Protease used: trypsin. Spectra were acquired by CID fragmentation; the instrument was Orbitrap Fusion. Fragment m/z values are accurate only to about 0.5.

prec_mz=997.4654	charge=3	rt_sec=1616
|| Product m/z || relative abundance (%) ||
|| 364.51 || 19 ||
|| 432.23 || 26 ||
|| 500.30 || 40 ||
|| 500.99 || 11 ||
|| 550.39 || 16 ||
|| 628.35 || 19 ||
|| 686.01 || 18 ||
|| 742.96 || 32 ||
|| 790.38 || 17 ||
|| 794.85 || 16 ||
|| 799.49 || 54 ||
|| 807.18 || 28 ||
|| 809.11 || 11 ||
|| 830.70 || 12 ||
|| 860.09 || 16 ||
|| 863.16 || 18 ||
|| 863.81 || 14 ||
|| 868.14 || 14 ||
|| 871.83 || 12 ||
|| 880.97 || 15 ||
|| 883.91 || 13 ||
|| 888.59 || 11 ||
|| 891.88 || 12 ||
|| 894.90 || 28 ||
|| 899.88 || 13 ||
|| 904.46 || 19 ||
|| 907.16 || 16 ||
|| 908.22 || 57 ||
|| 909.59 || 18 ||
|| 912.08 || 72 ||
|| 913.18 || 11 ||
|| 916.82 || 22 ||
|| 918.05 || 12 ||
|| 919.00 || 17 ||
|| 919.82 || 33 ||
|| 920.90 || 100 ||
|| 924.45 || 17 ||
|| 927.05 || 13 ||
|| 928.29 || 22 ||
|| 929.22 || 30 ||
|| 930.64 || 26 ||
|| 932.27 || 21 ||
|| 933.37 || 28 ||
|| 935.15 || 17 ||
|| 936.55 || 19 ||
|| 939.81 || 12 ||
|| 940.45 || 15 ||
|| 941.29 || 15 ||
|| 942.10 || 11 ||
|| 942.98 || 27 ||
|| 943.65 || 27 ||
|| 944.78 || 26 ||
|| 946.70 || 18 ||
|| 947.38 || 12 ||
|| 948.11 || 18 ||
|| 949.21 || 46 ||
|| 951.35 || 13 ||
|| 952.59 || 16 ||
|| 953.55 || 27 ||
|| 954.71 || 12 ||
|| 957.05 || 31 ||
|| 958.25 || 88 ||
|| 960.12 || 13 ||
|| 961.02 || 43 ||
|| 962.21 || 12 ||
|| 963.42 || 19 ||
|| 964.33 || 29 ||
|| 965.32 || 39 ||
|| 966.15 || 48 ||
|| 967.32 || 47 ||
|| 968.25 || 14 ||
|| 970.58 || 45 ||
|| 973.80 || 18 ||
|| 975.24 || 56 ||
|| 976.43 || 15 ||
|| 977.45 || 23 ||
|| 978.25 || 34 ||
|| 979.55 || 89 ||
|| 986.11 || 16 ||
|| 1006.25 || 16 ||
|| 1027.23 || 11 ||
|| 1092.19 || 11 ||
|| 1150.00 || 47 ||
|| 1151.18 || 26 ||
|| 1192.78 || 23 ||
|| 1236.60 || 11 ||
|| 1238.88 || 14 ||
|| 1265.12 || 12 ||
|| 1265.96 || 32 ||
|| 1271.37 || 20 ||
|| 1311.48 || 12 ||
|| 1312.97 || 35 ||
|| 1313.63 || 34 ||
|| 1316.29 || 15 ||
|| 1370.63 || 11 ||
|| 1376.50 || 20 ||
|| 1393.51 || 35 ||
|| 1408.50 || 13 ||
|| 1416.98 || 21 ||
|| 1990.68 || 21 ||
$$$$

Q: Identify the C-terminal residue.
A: Arginine, written R.

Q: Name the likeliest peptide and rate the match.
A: {"(+229.16)-RQLQEDQENNLQDNQTSNSSPC(+57.02)R": "99%"}

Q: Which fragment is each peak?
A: b13^2+ = 920.90, b13-18^2+ = 912.08, y8 = 908.22, b11^2+ = 799.49, b6^2+ = 500.30, y12 = 1393.51, b14^2+ = 978.25, b10^2+ = 742.96, y7 = 807.18, y3 = 432.23, y16^2+ = 932.27, b9^2+ = 686.01, y15^2+ = 868.14, b12^2+ = 863.81, y21^2+ = 1238.88, b22^2+ = 1408.50, b19^2+ = 1236.60, b9 = 1370.63

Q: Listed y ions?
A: y3, y7, y8, y12, y15, y16 and y21.

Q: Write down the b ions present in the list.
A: b6, b9, b10, b11, b12, b13, b14, b19 and b22.

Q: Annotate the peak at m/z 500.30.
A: Ion: b6^2+. m/z: 500.30. Corresponds to the first 6 residues (RQLQED), charge 2+.